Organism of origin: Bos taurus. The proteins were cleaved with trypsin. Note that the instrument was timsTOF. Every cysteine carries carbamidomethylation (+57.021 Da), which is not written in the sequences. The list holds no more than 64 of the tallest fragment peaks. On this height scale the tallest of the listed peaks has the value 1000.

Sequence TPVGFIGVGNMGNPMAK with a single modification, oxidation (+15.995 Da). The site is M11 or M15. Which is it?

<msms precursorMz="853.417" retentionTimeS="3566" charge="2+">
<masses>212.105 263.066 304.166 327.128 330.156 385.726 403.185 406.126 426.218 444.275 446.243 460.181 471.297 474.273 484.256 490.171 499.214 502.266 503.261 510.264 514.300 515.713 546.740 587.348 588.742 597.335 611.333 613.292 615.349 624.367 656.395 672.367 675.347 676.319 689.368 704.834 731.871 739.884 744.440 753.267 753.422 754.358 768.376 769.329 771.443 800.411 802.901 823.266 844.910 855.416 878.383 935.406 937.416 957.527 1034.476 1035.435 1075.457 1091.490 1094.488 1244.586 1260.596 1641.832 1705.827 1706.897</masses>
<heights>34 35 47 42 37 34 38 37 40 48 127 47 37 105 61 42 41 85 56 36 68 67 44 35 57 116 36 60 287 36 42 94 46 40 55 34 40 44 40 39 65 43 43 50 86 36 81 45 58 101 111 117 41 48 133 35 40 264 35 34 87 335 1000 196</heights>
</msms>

The residue carrying it is M11: TPVGFIGVGNM[Oxidation]GNPMAK. M11, not M15, is consistent with y4 at 446.243 and b13 at 1260.596.

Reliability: 98%
Peak labels: 1705.827: prec | 615.349: b6 | 1091.490: y11 | 1034.476: y10 | 446.243: y4 | 935.406: y9 | 597.335: b6-H2O | 878.383: y8 | 474.273: a5 | 672.367: b7 | 1260.596: b13 | 771.443: b8 | 502.266: b5 | 802.901: y16^2 | 514.300: internal-PVGFI | 753.422: b8-H2O | 484.256: b5-H2O | 844.910: prec-NH3^2 | 304.166: internal-VGF | 676.319: y13^2 | 704.834: y14^2